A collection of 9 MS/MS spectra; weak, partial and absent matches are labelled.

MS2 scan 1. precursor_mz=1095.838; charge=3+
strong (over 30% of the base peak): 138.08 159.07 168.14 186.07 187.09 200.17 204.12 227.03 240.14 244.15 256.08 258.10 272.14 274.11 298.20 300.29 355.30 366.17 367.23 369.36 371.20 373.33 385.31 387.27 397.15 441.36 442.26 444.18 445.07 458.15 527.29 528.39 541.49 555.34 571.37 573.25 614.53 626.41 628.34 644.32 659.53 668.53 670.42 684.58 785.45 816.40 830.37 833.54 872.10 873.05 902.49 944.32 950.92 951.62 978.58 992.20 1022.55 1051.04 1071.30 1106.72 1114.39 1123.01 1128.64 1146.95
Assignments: no assignments
Best candidate: not identified
Measured neutral mass: 3284.492 Da

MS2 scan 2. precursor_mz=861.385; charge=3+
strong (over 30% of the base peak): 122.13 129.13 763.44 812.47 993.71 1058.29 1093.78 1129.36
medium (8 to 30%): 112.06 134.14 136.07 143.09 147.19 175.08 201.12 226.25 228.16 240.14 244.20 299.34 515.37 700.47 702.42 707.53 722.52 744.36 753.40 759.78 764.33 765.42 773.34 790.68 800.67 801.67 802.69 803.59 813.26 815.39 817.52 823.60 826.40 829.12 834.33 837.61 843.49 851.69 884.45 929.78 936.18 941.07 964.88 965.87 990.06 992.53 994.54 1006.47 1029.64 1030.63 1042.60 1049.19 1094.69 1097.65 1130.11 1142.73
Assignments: {"b2": 129.13, "y1": 175.08, "b3": 228.16, "y5^2": 244.20, "b4 or y3-H2O": 299.34, "y10^2": 515.37, "y7": 702.42, "y13^2": 722.52, "y15^2": 837.61, "y17-H3PO4^2": 929.78, "b18^2": 941.07, "y19-H3PO4^2": 993.71, "y10": 1029.64, "y10+i": 1030.63, "y19^2": 1042.60, "y20-H3PO4^2": 1058.29, "y21-H3PO4^2": 1093.78, "y22-H3PO4^2": 1129.36, "y21^2": 1142.73}
Best candidate: GAVAAEGAS[+79.9663]DTEREEPTESQGLAAR (prob. 0.85); GAVAAEGASDT[+79.9663]EREEPTESQGLAAR (prob. 0.10)
Localization is not certain.
Calculated monoisotopic mass: 2581.1293 Da
Matched intensity: 35%
Bond coverage: 10 of 24
Species: Homo sapiens
Measured neutral mass: 2581.133 Da

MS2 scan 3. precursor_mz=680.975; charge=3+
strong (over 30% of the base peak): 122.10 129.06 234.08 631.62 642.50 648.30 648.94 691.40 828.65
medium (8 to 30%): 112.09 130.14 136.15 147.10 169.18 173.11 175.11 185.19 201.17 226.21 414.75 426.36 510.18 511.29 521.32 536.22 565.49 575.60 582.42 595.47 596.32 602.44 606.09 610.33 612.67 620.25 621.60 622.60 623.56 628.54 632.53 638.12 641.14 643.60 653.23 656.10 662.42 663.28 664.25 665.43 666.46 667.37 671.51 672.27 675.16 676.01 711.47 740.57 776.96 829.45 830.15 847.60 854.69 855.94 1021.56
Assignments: {"y1-H2O": 129.06, "y1": 147.10, "y2": 234.08, "y5": 521.32, "y11^2": 565.49, "y6": 620.25, "p-H3PO4^3": 648.30, "b13-H3PO4^2": 662.42, "y13^2": 665.43, "p-H2O^3": 675.16, "b12^2": 676.01, "y7": 691.40, "b13^2": 711.47, "y8": 828.65}
Best candidate: S[+79.9663]AKSEESLTSLHAVDGDSK (prob. 0.50); SAKS[+79.9663]EESLTSLHAVDGDSK (prob. 0.25); SAKSEESLTS[+79.9663]LHAVDGDSK (prob. 0.10); SAKSEES[+79.9663]LTSLHAVDGDSK (prob. 0.10)
Localization is not certain.
Species: Homo sapiens
Measured neutral mass: 2039.903 Da

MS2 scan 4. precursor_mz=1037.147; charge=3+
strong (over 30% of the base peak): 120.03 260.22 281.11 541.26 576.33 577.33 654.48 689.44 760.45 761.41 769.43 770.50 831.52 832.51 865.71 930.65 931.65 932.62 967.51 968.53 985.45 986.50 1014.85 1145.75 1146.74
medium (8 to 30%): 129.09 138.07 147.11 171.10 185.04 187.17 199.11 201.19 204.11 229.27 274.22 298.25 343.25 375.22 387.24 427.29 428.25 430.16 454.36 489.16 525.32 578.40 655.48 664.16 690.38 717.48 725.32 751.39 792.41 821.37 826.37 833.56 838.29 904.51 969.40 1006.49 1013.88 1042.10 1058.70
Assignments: {"y1-H2O": 129.09, "y1": 147.11, "y2": 260.22, "y3": 375.22, "y5": 576.33, "y5+i": 577.33, "y6": 689.44, "y6+i": 690.38, "b8-H3PO4": 725.32, "y7": 760.45, "y8": 831.52, "y16^2": 865.71, "y9": 930.65, "y9+i": 931.65, "b10-H3PO4": 985.45, "y10": 1058.70, "y11": 1145.75}
Best candidate: S[+79.9663]YSSSSGSLM[+15.9949]PSLENLDLSQVAAISNDLK (prob. 0.20); SYSS[+79.9663]SSGSLM[+15.9949]PSLENLDLSQVAAISNDLK (prob. 0.20); SYS[+79.9663]SSSGSLM[+15.9949]PSLENLDLSQVAAISNDLK (prob. 0.15); SYSSS[+79.9663]SGSLM[+15.9949]PSLENLDLSQVAAISNDLK (prob. 0.15)
Localization is not certain.
Measured neutral mass: 3108.419 Da

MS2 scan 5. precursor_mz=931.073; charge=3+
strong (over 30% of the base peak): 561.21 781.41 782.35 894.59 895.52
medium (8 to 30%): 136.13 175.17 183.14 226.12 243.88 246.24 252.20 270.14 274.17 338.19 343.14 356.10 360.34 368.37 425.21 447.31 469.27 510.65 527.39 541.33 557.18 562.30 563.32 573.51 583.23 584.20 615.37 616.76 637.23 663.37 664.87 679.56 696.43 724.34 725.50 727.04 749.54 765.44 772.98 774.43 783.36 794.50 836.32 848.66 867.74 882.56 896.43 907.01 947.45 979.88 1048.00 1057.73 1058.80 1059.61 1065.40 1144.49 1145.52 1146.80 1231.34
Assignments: {"immonium Y": 136.13, "y1": 175.17, "y2": 246.24, "y3-NH3": 343.14, "y3": 360.34, "y4": 447.31, "b5-H3PO4": 469.27, "y5": 561.21, "y5+i": 562.30, "b6-H2O": 663.37, "b7-H3PO4": 696.43, "y6": 724.34, "y7": 781.41, "y7+i": 782.35, "b7": 794.50, "y8": 894.59, "y17-H3PO4^2": 907.01, "y9": 1057.73, "y10": 1144.49}
Best candidate: S[+79.9663]TGQLNLSTS[+79.9663]PINSSSYLGYNSNAR (prob. 0.50); ST[+79.9663]GQLNLSTS[+79.9663]PINSSSYLGYNSNAR (prob. 0.20); S[+79.9663]TGQLNLSTSPINS[+79.9663]SSYLGYNSNAR (prob. 0.05)
Localization is not certain.
Measured neutral mass: 2790.197 Da

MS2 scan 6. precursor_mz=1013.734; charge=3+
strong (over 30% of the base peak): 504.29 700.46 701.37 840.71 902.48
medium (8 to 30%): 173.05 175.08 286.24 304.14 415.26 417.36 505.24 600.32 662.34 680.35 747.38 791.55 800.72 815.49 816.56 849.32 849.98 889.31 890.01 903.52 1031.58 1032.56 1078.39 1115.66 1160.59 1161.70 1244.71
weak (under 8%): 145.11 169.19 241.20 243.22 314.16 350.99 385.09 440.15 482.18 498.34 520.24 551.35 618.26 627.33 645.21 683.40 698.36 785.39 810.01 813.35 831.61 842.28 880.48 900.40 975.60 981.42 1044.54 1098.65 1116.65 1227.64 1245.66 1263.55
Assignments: {"a2": 145.11, "b2": 173.05, "y1": 175.08, "b3": 286.24, "y2": 304.14, "y6^2": 350.99, "b4": 415.26, "y3": 417.36, "b5-H2O": 498.34, "y4": 504.29, "y4+i": 505.24, "b6-H2O": 627.33, "b13^2": 680.35, "y6-NH3": 683.40, "y6": 700.46, "y6+i": 701.37, "y7": 815.49, "y14^2": 840.71, "y15-H2O^2": 880.48, "y15^2": 889.31, "y8": 902.48, "y8+i": 903.52, "b9": 975.60, "y9": 1031.58, "y9+i": 1032.56, "b10-H2O": 1044.54, "y10": 1160.59, "y10+i": 1161.70}
Best candidate: TALETESQDSAEPS[+79.9663]GS[+79.9663]EEESDPVSLER (prob. 0.45); TALETESQDS[+79.9663]AEPS[+79.9663]GSEEESDPVSLER (prob. 0.20); TALETESQDS[+79.9663]AEPSGS[+79.9663]EEESDPVSLER (prob. 0.15); TALETES[+79.9663]QDSAEPS[+79.9663]GSEEESDPVSLER (prob. 0.10)
Localization is not certain.
Species: Homo sapiens
Measured neutral mass: 3038.180 Da

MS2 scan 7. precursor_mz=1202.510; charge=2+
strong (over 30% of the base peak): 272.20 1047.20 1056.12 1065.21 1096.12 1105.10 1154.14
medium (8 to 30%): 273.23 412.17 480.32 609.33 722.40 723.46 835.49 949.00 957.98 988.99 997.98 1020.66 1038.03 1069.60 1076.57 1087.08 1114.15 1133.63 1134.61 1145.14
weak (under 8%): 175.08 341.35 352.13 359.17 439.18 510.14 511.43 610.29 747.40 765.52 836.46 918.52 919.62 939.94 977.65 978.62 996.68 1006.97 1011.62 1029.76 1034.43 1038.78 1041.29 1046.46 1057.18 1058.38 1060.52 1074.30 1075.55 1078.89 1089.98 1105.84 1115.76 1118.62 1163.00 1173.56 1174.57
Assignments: {"y1": 175.08, "y2": 272.20, "y3-H3PO4": 341.35, "b3": 352.13, "y4-H3PO4": 412.17, "y3": 439.18, "b5": 480.32, "y4": 510.14, "y5-H3PO4": 511.43, "y5 or b6": 609.33, "b7": 722.40, "y7-H3PO4": 765.52, "b8": 835.49, "b8+i": 836.46, "b9-H2O": 918.52, "y9-H3PO4": 978.62, "y10-H3PO4": 1075.55, "y9": 1076.57, "b11-H3PO4": 1133.63, "y10": 1173.56, "y10+i": 1174.57}
Best candidate: VDHGAEIITQS[+79.9663]PGRSS[+79.9663]VAS[+79.9663]PR (prob. 0.35); VDHGAEIITQS[+79.9663]PGRS[+79.9663]SVAS[+79.9663]PR (prob. 0.30); VDHGAEIIT[+79.9663]QS[+79.9663]PGRSSVAS[+79.9663]PR (prob. 0.10); VDHGAEIIT[+79.9663]QSPGRSS[+79.9663]VAS[+79.9663]PR (prob. 0.05)
Localization is not certain.
Species: Homo sapiens
Measured neutral mass: 2403.005 Da

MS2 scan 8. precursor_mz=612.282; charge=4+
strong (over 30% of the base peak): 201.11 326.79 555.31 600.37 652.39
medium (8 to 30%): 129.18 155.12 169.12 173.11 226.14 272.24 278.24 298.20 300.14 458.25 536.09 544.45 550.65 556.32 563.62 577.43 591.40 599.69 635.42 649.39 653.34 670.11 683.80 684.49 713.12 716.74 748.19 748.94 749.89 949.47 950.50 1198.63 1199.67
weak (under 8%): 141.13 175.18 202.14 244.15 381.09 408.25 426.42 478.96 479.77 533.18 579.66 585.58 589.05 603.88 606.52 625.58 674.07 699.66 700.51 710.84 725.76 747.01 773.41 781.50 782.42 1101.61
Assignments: {"a2": 173.11, "y1": 175.18, "b2": 201.11, "y2": 272.24, "y5^2": 278.24, "b3": 300.14, "y6^2": 326.79, "y4": 458.25, "y5": 555.31, "y5+i": 556.32, "b13-H3PO4^2": 579.66, "y6-NH3 or y18-H2O^3": 635.42, "y6": 652.39, "y6+i": 653.34, "y13^2": 713.12, "y21^3 or y22-H3PO4^3": 716.74, "b16-H3PO4^2": 748.94, "y7": 781.50, "y9": 949.47, "y9+i": 950.50}
Best candidate: AEVPGATGGDS[+79.9663]PHLQPAEPPGEPR (prob. 0.85); AEVPGAT[+79.9663]GGDSPHLQPAEPPGEPR (prob. 0.10)
Localization is not certain.
Calculated monoisotopic mass: 2445.0962 Da
Matched intensity: 55%
Bond coverage: 10 of 23
Species: Homo sapiens
Measured neutral mass: 2445.099 Da

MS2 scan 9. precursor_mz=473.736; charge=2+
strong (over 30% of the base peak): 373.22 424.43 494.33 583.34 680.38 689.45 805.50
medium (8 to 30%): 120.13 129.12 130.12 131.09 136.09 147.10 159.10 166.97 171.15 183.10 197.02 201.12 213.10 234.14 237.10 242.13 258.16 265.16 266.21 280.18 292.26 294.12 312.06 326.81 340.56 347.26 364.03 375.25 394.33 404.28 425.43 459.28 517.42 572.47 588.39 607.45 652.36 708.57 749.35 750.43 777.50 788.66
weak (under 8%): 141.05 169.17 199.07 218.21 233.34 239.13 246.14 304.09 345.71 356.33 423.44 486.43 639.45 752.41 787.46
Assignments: {"immonium F": 120.13, "y1-H2O": 129.12, "y1-NH3": 130.12, "a2": 131.09, "b2-H2O": 141.05, "y1": 147.10, "b2": 159.10, "y2": 234.14, "b3-H3PO4": 242.13, "a3": 312.06, "y6-H3PO4^2": 345.71, "y3": 347.26, "p-H3PO4^2": 424.43, "y4": 494.33, "y5": 607.45, "y7-H3PO4": 777.50}
Best candidate: AST[+79.9663]IFLSK (prob. 0.55); AS[+79.9663]TIFLSK (prob. 0.45)
Localization is not certain.
Measured neutral mass: 945.457 Da

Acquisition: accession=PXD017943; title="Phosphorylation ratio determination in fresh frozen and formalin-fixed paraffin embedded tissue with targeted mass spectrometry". The analysed material came from Homo sapiens. Data were collected on Orbitrap Fusion Lumos. Fragment masses are of low resolution, good to about 0.5 m/z.